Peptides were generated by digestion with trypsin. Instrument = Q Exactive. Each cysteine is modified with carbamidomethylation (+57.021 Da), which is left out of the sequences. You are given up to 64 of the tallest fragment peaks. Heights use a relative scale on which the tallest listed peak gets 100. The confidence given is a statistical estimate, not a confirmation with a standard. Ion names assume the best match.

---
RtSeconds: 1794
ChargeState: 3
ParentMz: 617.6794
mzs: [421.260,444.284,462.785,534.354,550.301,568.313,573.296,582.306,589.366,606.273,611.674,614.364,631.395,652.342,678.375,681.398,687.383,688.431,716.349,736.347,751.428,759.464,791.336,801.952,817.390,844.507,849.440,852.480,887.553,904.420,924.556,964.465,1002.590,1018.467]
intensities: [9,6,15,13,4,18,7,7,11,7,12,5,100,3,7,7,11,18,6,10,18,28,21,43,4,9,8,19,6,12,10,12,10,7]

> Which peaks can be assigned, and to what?
- y5, 589.366
- y6, 688.431
- y7, 759.464
- y8, 887.553
- y8++, 444.284
- y9, 1002.590
- y12++, 687.383
- y13++, 751.428
- y14++, 801.952
- y15++, 852.480
- b6, 736.347
- b7, 849.440
- b8, 964.465
- b10++, 582.306
- y12-H2O++, 678.375
- b10-H2O++, 573.296
- parent-H2O+++, 611.674

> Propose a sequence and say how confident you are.
#1 FTTKEEIDKAVELTVK, probability 99%

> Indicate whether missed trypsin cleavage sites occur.
2 missed, following K4 and K9.